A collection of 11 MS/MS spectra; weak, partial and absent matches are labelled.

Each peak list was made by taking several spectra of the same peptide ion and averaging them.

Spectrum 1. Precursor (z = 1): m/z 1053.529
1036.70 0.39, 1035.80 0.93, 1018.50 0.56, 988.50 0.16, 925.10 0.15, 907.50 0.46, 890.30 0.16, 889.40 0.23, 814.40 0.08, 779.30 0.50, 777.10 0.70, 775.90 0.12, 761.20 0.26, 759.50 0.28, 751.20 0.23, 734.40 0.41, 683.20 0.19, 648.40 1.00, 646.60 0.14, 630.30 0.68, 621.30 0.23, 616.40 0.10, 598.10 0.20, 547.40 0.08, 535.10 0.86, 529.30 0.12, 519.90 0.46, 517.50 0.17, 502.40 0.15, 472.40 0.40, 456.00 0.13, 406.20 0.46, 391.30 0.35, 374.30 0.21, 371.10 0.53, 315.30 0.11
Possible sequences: {"LYELEMQK": 0.99}
Elemental formula: C47H76N10O15S
Assigned peaks: y3 or b3 at 406.20, y4 at 535.10, b5-H2O at 630.30, y5 or b5 at 648.40, y6-H2O at 759.50, b6-H2O at 761.20, b6 at 779.30, b7-H2O at 889.40, b7-H2O isotope at 890.30, b7 at 907.50

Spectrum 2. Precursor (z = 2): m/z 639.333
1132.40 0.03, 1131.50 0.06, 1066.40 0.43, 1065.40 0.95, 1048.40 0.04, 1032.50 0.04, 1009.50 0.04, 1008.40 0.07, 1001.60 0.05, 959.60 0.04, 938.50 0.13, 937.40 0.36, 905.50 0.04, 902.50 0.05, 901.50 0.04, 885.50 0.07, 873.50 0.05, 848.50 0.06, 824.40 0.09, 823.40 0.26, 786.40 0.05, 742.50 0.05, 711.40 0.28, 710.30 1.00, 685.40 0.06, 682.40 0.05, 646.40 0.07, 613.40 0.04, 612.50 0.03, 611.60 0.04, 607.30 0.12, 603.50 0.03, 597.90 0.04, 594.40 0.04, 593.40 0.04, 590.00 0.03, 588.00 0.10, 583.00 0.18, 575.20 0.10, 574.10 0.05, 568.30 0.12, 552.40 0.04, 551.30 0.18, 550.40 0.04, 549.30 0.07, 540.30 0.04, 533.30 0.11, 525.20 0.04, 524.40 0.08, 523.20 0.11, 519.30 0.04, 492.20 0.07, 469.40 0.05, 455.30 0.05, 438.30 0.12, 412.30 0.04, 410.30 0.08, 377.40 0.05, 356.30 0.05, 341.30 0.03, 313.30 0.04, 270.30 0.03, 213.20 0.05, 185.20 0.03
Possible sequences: {"LVGANIAM[Oxidation]DMVK": 0.99}
Elemental formula: C54H96N14O17S2
Assigned peaks: a2 at 185.20, b2 at 213.20, b4 at 341.30, y7^2 at 412.30, b5-NH3 at 438.30, b5 at 455.30, y4 at 492.20, y10^2 at 533.30, a6 at 540.30, b6-NH3 at 551.30, b6-NH3 isotope at 552.40, b6 at 568.30, y11^2 at 583.00, y6 at 710.30, y6 isotope at 711.40, b8 at 786.40, y7 at 823.40, y7 isotope at 824.40, b9 at 901.50, y8 at 937.40, y8 isotope at 938.50, y9 at 1008.40, y9 isotope at 1009.50, b10 at 1032.50, y10-NH3 at 1048.40, y10 at 1065.40, y10 isotope at 1066.40, b11 at 1131.50, b11 isotope at 1132.40

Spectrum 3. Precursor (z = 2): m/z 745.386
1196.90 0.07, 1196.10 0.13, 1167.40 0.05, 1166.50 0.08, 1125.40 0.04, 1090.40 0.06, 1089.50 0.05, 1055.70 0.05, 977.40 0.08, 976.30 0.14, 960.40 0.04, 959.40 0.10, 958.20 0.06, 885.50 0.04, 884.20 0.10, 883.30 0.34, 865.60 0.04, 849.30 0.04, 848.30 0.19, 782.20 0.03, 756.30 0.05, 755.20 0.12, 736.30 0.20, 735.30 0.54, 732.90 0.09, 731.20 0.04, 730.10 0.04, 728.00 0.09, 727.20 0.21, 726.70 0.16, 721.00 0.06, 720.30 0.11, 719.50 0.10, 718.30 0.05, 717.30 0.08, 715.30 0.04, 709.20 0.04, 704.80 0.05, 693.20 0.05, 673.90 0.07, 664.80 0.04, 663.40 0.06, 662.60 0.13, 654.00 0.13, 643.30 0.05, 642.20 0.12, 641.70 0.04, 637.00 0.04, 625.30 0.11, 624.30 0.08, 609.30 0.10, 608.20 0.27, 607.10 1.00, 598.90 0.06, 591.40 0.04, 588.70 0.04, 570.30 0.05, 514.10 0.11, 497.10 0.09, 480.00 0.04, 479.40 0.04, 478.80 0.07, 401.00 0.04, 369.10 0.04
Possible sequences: {"GSQQLQLKPGESAF": 0.99}
Elemental formula: C65H104N18O22
Assigned peaks: b4 at 401.00, b5-NH3 at 497.10, b5 at 514.10, y6 at 607.10, y6 isotope at 608.20, b6-H2O at 624.30, b6 at 642.20, b6 isotope at 643.30, y7 at 735.30, b7 at 755.20, b7 isotope at 756.30, y8 at 848.30, y8 isotope at 849.30, b8 at 883.30, b8 isotope at 884.20, y9-NH3 at 959.40, y9-NH3 isotope at 960.40, y9 at 976.30, y9 isotope at 977.40, y10 at 1089.50, b11 at 1166.50, b11 isotope at 1167.40

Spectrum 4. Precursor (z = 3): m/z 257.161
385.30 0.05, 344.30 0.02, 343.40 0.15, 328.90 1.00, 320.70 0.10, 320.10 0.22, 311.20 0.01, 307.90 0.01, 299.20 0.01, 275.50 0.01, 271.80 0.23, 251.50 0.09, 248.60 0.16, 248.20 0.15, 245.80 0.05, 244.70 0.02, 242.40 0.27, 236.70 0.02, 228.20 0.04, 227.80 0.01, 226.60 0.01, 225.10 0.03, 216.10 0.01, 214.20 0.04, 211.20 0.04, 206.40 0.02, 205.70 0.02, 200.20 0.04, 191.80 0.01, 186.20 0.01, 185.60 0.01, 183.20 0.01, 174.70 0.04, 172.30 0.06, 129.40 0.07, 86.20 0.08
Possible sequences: {"LNAKPAR": 0.99}
Elemental formula: C33H60N12O9
Assigned peaks: b4^2 at 214.20, y5^2 at 271.80, y6^2 at 328.90

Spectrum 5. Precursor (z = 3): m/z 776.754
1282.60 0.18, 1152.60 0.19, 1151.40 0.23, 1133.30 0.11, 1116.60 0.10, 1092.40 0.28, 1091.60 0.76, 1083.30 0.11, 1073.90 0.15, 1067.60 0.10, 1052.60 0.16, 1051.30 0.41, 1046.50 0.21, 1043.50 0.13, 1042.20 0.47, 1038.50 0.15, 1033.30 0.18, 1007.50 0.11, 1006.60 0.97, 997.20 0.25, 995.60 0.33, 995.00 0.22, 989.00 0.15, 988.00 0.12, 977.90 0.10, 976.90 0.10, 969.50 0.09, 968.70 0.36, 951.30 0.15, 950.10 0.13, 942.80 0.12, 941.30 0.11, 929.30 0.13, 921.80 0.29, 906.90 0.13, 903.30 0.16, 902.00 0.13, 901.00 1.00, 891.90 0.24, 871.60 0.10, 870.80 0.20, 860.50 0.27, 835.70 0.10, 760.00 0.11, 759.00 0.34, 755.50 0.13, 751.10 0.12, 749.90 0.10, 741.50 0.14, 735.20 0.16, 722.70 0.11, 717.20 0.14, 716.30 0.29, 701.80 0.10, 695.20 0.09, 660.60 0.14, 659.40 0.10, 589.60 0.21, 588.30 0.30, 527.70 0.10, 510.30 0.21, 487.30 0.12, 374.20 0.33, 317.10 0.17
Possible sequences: {"LIISTPDLNAIMGESGGATLGAVK": 0.99}
Elemental formula: C101H174N26O34S
Assigned peaks: y3 at 317.10, y4 at 374.20, y5 at 487.30, b5-H2O at 510.30, y6 at 588.30, y7 at 659.40, y8 at 716.30, y8 isotope at 717.20, b17^2 at 835.70, y10 at 860.50, b18^2 at 870.80, y19^2 at 901.00, y21^2 at 995.00, b21^2 at 1006.60, b10 at 1038.50, b22^2 at 1042.20, y12 at 1046.50, y22^2 at 1051.30, b23^2 at 1091.60, b12 at 1282.60

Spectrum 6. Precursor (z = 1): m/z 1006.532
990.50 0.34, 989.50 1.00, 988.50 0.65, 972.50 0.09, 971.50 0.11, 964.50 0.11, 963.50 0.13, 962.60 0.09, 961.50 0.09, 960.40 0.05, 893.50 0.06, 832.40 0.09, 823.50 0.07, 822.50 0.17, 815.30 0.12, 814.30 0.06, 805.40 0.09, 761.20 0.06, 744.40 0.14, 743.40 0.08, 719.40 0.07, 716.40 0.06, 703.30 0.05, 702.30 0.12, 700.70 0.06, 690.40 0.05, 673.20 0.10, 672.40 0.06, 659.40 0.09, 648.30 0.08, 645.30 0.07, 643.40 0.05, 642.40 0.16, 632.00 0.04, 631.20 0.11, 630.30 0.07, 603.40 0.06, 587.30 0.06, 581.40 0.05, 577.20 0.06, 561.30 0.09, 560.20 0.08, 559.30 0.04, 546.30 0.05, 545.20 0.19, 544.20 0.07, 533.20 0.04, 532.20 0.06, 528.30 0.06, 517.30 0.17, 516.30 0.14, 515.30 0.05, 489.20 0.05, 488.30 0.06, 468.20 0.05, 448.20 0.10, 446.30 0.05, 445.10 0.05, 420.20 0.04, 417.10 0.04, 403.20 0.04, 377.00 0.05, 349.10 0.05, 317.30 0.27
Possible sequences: {"IAYNVEAAR": 0.99}
Elemental formula: C44H71N13O14
Assigned peaks: y3 at 317.30, y5 at 545.20, y5 isotope at 546.30, b5 at 561.30, y6 at 659.40, y7-NH3 at 805.40, y7 at 822.50, y7 isotope at 823.50, b8 at 832.40, parent-H2O at 988.50, parent-NH3 at 989.50

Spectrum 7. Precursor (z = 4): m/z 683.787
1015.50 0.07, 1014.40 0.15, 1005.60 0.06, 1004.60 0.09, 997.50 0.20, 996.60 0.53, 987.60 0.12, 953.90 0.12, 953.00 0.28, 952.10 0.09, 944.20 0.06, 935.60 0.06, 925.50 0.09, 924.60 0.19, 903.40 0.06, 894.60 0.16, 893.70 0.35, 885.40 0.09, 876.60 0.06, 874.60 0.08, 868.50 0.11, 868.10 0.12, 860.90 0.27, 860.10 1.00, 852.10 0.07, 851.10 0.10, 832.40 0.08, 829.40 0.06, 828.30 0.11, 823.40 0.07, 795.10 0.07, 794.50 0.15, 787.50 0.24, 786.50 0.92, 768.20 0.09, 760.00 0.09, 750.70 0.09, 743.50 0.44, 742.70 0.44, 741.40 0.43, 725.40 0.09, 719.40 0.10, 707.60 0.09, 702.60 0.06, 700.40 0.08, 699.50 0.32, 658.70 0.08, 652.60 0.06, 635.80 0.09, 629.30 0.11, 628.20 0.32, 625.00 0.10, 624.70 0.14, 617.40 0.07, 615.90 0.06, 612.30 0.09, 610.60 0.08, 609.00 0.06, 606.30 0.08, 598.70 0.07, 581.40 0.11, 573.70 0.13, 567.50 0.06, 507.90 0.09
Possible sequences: {"HM[Oxidation]DDIISGEFSSGMM[Oxidation]ADWANDDKK": 0.45, "HM[Oxidation]DDIISGEFSSGM[Oxidation]MADWANDDKK": 0.40}
Too few site-determining ions to place the modification firmly.
Assigned peaks (best match): b9^2 at 507.90, b10^2 at 581.40, b11^2 at 624.70, b5 at 628.20, b5 isotope at 629.30, y12^2 at 699.50, b6 at 741.40, y13^2 at 742.70, y14^2 at 786.50, b7 at 828.30, b7 isotope at 829.40, y15^2 at 860.10, b8 at 885.40, y16^2 at 924.60, y17^2 at 953.00, y18^2 at 996.60, b9 at 1014.40, b9 isotope at 1015.50

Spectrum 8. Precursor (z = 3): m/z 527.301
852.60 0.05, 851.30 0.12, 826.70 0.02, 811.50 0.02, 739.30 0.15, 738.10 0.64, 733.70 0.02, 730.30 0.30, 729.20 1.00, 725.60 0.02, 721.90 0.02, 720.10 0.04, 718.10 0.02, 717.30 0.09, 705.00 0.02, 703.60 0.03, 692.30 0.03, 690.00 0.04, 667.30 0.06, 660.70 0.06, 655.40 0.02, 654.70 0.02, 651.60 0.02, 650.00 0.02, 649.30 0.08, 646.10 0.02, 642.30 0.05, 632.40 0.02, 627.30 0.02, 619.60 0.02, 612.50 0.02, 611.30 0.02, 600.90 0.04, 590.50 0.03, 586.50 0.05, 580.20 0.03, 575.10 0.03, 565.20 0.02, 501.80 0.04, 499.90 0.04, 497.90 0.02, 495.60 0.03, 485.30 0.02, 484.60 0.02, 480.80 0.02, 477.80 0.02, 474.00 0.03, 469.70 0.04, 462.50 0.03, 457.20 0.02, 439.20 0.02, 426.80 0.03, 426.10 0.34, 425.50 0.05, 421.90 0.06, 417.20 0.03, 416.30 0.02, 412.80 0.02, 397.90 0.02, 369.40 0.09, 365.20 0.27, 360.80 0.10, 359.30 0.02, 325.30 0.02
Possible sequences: {"HLTDLSALPC[Carbamidomethyl]LVIK": 0.99}
Elemental formula: C71H122N18O20S
Assigned peaks: b7-H2O^2 at 360.80, y6^2 at 365.20, b7^2 at 369.40, b8^2 at 426.10, b5 at 580.20, b6 at 667.30, b13^2 at 717.30, y6 at 729.20, y6 isotope at 730.30, b7 at 738.10, b8 at 851.30

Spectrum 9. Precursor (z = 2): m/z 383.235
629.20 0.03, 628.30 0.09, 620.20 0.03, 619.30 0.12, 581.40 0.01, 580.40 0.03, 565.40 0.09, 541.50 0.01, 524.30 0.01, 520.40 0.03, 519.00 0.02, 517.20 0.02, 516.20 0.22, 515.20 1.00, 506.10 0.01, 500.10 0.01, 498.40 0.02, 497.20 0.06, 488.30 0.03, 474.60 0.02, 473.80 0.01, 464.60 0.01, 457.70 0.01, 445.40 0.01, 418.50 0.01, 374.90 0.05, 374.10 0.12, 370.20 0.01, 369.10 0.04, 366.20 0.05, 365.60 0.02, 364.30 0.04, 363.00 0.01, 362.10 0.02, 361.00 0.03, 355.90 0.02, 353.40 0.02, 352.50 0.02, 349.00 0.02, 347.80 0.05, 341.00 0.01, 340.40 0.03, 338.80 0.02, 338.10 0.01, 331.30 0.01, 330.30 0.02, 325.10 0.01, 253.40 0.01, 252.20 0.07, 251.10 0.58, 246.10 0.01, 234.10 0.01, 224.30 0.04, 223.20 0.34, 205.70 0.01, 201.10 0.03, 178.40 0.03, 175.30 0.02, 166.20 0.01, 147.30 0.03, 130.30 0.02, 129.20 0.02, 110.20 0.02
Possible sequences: {"HIPTAVK": 0.95}
Elemental formula: C35H60N10O9
Assigned peaks: y1-H2O at 129.20, a2 at 223.20, b2 at 251.10, parent-H2O^2 at 374.10, y5-H2O at 497.20, y5-H2O isotope at 498.40, y5 at 515.20, y5 isotope at 516.20, b5 at 520.40, b6 at 619.30, b6 isotope at 620.20, y6 at 628.30, y6 isotope at 629.20

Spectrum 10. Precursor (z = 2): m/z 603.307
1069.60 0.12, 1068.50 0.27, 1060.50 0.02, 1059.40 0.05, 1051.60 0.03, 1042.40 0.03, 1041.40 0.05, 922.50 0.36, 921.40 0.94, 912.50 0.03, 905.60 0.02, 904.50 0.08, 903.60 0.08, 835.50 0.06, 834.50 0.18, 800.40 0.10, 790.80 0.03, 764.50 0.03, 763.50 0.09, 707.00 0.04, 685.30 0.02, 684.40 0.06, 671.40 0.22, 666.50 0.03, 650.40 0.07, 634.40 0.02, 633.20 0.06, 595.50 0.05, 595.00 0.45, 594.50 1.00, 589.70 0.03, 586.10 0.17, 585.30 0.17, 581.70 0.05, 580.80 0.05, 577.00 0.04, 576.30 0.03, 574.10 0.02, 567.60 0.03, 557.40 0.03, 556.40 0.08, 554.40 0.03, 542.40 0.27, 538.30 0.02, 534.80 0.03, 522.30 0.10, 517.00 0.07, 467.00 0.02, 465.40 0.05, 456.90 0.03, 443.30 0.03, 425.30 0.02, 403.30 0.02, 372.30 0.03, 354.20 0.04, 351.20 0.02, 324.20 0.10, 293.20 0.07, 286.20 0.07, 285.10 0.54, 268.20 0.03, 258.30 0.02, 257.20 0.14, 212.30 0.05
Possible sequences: {"HFSAIQGNGFK": 0.99}
Elemental formula: C55H80N16O15
Assigned peaks: a2 at 257.20, b2 at 285.10, y3 at 351.20, b3-H2O at 354.20, b3 at 372.30, b4-H2O at 425.30, b4 at 443.30, y4 at 465.40, y5 at 522.30, b5-H2O at 538.30, b5 at 556.40, b5 isotope at 557.40, parent-H2O^2 at 594.50, y6 at 650.40, b6-H2O at 666.50, b6 at 684.40, b6 isotope at 685.30, y7 at 763.50, y7 isotope at 764.50, y8 at 834.50, y8 isotope at 835.50, y9-H2O at 903.60, y9-NH3 at 904.50, y9-NH3 isotope at 905.60, b9 at 912.50, y9 at 921.40, y9 isotope at 922.50, y10-NH3 at 1051.60, b10 at 1059.40, b10 isotope at 1060.50, y10 at 1068.50, y10 isotope at 1069.60

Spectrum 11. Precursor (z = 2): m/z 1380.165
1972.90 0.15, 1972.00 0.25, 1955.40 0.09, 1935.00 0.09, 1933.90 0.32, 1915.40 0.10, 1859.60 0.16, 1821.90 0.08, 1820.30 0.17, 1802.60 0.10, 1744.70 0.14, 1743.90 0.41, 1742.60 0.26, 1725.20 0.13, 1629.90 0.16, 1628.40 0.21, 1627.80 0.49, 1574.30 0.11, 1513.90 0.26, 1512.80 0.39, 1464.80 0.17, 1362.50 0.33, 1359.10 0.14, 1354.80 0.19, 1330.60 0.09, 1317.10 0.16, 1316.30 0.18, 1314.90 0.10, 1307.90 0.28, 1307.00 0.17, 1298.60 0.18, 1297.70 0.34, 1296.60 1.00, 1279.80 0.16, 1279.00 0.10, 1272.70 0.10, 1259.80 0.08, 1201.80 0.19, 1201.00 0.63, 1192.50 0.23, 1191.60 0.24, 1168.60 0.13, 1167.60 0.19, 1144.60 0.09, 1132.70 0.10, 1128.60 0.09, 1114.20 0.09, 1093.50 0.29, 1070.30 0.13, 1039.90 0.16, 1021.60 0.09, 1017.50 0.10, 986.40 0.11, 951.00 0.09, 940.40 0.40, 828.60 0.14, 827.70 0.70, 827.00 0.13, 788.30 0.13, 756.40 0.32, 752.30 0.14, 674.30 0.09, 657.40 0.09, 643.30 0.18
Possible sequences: {"LMDLTTLNDDDTDEKVIALC[Carbamidomethyl]HQAK": 0.99}
Elemental formula: C115H191N31O43S2
Assigned peaks: y5 at 643.30, b6-H2O at 657.40, y6 at 756.40, b7 at 788.30, y7 at 827.70, y7 isotope at 828.60, y8 at 940.40, y17^2 at 986.40, b9 at 1017.50, y9-H2O at 1021.60, y19^2 at 1093.50, b10 at 1132.70, y10 at 1167.60, y10 isotope at 1168.60, y21^2 at 1201.00, y11 at 1296.60, y11 isotope at 1297.70, b12-H2O at 1330.60, y13 at 1512.80, y13 isotope at 1513.90, y14 at 1627.80, y15 at 1742.60, y17 at 1972.00, y17 isotope at 1972.90

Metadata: Organism(s): Escherichia coli. Fragmentation by CID. Fragments were measured at unit resolution, so match them within 0.5 m/z.